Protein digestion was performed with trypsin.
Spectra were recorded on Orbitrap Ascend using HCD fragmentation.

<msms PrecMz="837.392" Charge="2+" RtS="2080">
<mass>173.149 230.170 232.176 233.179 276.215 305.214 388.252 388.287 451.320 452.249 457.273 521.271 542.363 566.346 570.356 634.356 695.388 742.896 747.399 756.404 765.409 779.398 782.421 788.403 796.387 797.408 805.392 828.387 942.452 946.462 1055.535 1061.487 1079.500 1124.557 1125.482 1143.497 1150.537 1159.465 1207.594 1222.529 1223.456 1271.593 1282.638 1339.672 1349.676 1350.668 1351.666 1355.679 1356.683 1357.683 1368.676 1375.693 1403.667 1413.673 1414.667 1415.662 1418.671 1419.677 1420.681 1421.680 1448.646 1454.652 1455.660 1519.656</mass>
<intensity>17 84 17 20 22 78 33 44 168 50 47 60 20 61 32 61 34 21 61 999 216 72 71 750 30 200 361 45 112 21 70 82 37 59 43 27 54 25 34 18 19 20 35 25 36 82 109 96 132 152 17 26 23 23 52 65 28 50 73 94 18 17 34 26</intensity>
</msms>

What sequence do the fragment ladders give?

Precursor m/z 837.392, charge 2+, neutral mass 1672.769 Da.

y series, reading in from the C-terminus, initial value water plus a proton (19.018):
y1 451.320: +432.302 = K(+304.21)
y2 566.346: +115.026 = D
y3 695.388: +129.042 = E
y4 782.421: +87.033 = S
y5 942.452: +160.031 = C(+57.02)
y6 1055.535: +113.083 = L/I
y7 1222.529: +166.994 = S(+79.97)
Remaining mass between the last y ion and MH+: 451.25 = M(+15.99) with the terminal +304.21

b-ion ladder, read starting at the N-terminus, from a single proton (1.007):
b1 452.249: +451.242 = M(+15.99) with the terminal +304.21
b ion 1223.456: +771.207 = a gap, left open
Step from the final b ion to the whole peptide (MH+ - H2O): 432.31 = K(+304.21)

The sequence assigned to this spectrum is (tmtpro)-M(ox)S(ph)IC(cam)SEDK(tmtpro), and its computed mass is 1672.770 Da. The ladders do not distinguish L from I.

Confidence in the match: confident, 99%
Peak labels: 451.320 y(1), 566.346 y(2), 695.388 y(3), 782.421 y(4), 942.452 y(5), 1055.535 y(6), 1222.529 y(7), 452.249 b(1), 1223.456 b(7), 1124.557 y(7)-H3PO4, 521.271 b(2)-H3PO4, 634.356 b(3)-H3PO4, 1125.482 b(7)-H3PO4, 1159.465 b(7)-CH4SO, 788.403 parent-H3PO4 2+, 805.392 parent-CH4SO 2+, 828.387 parent-H2O 2+, 305.214 whole tag